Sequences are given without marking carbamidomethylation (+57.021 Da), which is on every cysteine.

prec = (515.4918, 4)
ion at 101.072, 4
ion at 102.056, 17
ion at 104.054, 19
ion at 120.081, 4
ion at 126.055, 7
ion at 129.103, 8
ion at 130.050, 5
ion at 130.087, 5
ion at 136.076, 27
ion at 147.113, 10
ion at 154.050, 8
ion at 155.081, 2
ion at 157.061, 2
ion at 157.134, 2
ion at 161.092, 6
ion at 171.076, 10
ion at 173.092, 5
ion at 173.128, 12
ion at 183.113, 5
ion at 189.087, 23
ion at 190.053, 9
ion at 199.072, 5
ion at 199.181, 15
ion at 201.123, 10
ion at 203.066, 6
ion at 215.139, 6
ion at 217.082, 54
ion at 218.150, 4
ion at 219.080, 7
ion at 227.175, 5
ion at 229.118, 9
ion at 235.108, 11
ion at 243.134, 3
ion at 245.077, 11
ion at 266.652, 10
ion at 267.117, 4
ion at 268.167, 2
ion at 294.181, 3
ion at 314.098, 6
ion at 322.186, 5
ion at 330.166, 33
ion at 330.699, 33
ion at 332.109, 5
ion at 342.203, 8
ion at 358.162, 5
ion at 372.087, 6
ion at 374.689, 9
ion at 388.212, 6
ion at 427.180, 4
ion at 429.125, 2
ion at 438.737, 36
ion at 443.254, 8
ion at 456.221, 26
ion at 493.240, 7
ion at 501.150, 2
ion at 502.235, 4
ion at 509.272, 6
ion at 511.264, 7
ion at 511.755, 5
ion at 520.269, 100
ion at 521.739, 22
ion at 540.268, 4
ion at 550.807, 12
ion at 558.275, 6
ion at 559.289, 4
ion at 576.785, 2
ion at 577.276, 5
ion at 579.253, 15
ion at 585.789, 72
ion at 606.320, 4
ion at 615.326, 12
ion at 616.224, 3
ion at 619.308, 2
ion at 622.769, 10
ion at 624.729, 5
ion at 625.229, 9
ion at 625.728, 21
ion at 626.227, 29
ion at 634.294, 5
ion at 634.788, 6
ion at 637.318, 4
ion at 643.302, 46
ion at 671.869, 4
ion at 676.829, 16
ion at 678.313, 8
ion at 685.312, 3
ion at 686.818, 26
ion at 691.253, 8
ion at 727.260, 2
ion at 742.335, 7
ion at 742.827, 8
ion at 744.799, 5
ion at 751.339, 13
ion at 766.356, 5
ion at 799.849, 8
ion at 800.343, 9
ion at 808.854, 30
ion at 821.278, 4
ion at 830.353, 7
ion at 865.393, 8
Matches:
1) SEILDESDMYTDNRSRK, very high
Modifications: none | Molecular formula: C83H135N25O34S | Calculated monoisotopic mass: 2057.9324 Da | Precursor error: +2.8 ppm | Bond coverage: 12 of 16 | Protein match: Metal transporter CNNM4 (CNNM4, Q6P4Q7) | Protein positions: 506-522 | Precursor neutral mass: 2057.938 Da | Residues whose order the peaks leave open: S1-E2, N13-R16
Matched peaks: 102.056 is immonium E | 104.054 is immonium M | 129.103 is y1-18 | 130.087 is y1-17 | 136.076 is immonium Y | 147.113 is y1 | 189.087 is a2 | 199.072 is b2-18 | 199.181 is IL-28 internal | 201.123 is LD-28 internal | 203.066 is SD internal | 215.139 is EI-28 internal | 217.082 is b2 | 227.175 is IL internal | 229.118 is LD internal | 243.134 is EI internal | 245.077 is DE internal | 314.098 is DES-18 internal | 322.186 is y5-17^2 | 330.166 is b3 | 330.699 is y5^2 | 332.109 is DES internal | 342.203 is ILD internal | 358.162 is LDE internal | 388.212 is y6^2 | 438.737 is y7^2 | 443.254 is b4 | 511.264 is y8-18^2 | 511.755 is y8-17^2 | 520.269 is y8^2 | 540.268 is b5-18 | 558.275 is b5 | 576.785 is y9-18^2 | 585.789 is y9^2 | 634.294 is y10-18^2 | 634.788 is y10-17^2 | 643.302 is y10^2 | 686.818 is y11^2 | 742.335 is y12-18^2 | 742.827 is y12-17^2 | 751.339 is y12^2 | 799.849 is y13-18^2 | 800.343 is y13-17^2 | 808.854 is y13^2 | 865.393 is y14^2

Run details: The sample analysed here came from Homo sapiens. Conditions of this sample: material: colorectal tissue, microdissected cells (FFPE); clinical group: adenoma. Proteins were cut into peptides with trypsin. Precursor fragmentation: HCD.